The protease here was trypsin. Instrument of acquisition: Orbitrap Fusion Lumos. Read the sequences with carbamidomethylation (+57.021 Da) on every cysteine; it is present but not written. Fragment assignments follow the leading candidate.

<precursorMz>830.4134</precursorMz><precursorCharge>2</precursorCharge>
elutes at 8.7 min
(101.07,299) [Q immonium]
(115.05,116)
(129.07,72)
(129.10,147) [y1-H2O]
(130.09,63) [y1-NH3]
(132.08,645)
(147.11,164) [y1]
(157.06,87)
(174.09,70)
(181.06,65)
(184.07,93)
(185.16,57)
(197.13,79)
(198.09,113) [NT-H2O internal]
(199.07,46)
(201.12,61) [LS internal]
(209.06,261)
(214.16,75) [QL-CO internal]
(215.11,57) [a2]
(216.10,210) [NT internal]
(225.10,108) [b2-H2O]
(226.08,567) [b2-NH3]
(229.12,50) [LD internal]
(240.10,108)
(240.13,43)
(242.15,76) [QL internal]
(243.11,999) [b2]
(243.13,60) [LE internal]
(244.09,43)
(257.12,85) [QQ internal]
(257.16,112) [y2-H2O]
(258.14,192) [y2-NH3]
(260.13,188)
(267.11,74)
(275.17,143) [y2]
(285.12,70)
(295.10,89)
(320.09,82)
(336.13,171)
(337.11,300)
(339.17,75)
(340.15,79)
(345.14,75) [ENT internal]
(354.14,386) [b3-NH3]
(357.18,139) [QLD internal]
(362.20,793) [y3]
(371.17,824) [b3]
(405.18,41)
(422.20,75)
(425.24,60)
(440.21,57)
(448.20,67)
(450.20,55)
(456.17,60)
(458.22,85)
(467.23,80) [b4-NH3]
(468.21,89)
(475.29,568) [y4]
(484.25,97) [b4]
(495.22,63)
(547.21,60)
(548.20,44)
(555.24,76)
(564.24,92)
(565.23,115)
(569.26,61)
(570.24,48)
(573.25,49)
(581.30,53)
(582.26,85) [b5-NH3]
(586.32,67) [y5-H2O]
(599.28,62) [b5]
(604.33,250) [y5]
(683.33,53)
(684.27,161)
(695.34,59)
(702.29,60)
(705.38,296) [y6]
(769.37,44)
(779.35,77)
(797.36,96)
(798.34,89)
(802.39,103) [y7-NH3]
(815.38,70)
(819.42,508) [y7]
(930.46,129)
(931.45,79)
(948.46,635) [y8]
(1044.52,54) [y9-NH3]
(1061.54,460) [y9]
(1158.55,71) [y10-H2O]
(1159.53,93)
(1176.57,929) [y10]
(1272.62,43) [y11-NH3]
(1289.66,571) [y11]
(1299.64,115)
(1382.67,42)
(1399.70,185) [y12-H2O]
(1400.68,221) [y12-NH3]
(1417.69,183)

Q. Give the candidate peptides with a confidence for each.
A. NQQLDLENTELSQK, 99%

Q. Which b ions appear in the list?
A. b2, b3, b4 and b5.

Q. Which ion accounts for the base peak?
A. The peak at m/z 243.11 is b2: the first 2 residues (NQ), charge 1+.

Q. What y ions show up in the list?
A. y1, y2, y3, y4, y5, y6, y7, y8, y9, y10 and y11.

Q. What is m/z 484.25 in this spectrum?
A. m/z 484.25 is labelled b4, which refers to the first 4 residues (NQQL), charge 1+.